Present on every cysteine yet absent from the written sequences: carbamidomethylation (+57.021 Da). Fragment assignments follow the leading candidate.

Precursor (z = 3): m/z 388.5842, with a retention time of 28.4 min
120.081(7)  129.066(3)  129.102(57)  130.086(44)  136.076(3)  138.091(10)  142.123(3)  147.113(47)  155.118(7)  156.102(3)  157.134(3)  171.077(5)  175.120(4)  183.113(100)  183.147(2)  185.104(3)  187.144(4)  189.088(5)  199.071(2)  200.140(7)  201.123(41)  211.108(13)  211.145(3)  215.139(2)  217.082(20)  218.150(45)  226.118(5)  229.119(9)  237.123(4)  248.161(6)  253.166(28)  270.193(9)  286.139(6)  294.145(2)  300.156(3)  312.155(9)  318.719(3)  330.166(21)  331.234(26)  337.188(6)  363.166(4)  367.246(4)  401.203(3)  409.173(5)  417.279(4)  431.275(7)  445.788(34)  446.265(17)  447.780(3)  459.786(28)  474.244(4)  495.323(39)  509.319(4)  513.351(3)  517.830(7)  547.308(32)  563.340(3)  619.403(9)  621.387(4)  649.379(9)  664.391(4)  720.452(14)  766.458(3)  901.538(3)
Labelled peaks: y1-H2O (129.102), y1 (147.113), y1-NH3 (130.086), b2-NH3 (253.166), b8^2 (459.786), int. PIRPQG (649.379), b5-NH3 (619.403), b2 (270.193), b7^2 (431.275), b3 (367.246), b9^2 (509.319), b3-H2O^2 (175.120), b5^2 (318.719), y8^2 (447.780), b8-NH3 (901.538)
Best match: IRPIRPQGVK
Conf.: 99%
Modifications: none | Elemental formula: C52H94N18O12 | Share of listed intensity explained: 31% | Cleavages seen: 6 of 9 | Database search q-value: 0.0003 | Protein match: Uncharacterized protein (TDE_2708, Q73J68) | Protein positions: 467-476 | Species: Treponema denticola | Precursor neutral mass: 1162.731 Da | Stretches of unproven order: I1-R2, I4-R5, P6-Q7
Probably co-isolated: EVTDLAK [z=2] - y2 (218.150), b2 (229.119), b3 (330.166), y3 (331.234), y4 (446.265), y5 (547.308)

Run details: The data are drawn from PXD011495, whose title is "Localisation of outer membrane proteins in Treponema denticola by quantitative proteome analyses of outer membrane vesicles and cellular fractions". The biological material was derived from Treponema denticola ATCC 35405. The sample: strain: ATCC 35405. Proteins were digested with trypsin. Spectra were recorded on Q Exactive using HCD fragmentation.